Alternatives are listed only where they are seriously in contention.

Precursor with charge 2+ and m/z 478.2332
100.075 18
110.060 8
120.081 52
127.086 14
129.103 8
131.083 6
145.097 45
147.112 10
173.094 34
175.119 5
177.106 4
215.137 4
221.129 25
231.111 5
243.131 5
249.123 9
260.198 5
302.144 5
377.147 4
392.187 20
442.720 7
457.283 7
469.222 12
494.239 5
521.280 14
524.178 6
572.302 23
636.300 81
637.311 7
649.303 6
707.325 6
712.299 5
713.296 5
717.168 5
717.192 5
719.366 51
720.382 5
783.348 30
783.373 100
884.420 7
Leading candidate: ATFDNM[Oxidation]LK
Conf.: confident, 99%
PTMs: oxidation on M6
Elemental formula: C41H66N10O14S
Precursor mass error: +4.0 ppm
Cleavages seen: 6 of 7
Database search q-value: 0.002
Measured neutral mass: 954.452 Da
Residues the ladder does not order: N5-M6
Fragment annotation: 120.081 imm. F, 129.103 y1-H2O, 145.097 a2, 147.112 y1, 173.094 b2, 221.129 int TF-CO, 249.123 int TF, 260.198 y2, 302.144 b3-H2O, 377.147 int FDN, 392.187 y6^2+, 442.720 y7^2+, 469.222 precursor-H2O^2+, 521.280 y4, 572.302 y5-CH4SO, 636.300 y5, 783.373 y6, 884.420 y7

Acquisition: Origin (species): Cannabis sativa. The study asks how cadmium and zinc stress affect bast fibre formation in young hemp hypocotyls, and whether silicon protects against them. Plants were grown as control, silicon alone, cadmium, cadmium plus silicon, zinc, and zinc plus silicon, with 4 biological replicates each. Hypocotyl cell wall proteins were extracted in fractions and analysed by proteomics alongside microscopy. Conditions of this sample: material: hypocotyl; treatment: cadmium + silicon. For digestion, trypsin was used. The measurements used TripleTOF 6600 as the mass spectrometer and CID for fragmentation.